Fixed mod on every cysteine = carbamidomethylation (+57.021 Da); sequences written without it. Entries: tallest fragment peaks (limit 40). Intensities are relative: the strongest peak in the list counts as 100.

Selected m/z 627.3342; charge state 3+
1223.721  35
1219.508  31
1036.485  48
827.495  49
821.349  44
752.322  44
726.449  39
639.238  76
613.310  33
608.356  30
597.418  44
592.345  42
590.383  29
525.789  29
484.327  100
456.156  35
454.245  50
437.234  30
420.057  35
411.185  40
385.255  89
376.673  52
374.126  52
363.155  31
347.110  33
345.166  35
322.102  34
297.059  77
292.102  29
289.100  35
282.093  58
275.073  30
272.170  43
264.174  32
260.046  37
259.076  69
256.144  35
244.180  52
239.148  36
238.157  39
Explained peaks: 272.170 (y2); 385.255 (y3); 484.327 (y4); 597.418 (y5); 726.449 (y6); 827.495 (y7); 639.238 (b5); 752.322 (b6); 1223.721 (y11-H2O); 259.076 (b2-H2O); 821.349 (b7-H2O); 1036.485 (b9-NH3)
Possible identities:
- EM[Oxidation]SQFLSTLTEIVLPR: very strong
Mods: oxidation on M2
Calculated monoisotopic mass: 1878.9761 Da
Precursor error: +2.5 ppm
Backbone bonds with an ion: 8 of 15
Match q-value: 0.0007
Protein's organism: Saccharomyces cerevisiae
Observed mass: 1878.981 Da
Order not shown by the fragments: E1-F5, S7-L9, P15-R16

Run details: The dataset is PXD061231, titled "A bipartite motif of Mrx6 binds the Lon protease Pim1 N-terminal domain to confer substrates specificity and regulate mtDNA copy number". Taxon: Saccharomyces cerevisiae. The sample: material: mitochondria. The sample was digested using trypsin. The mass spectrometer was impact II. Where isotope peaks gave a fragment's charge, it was converted to its singly charged m/z.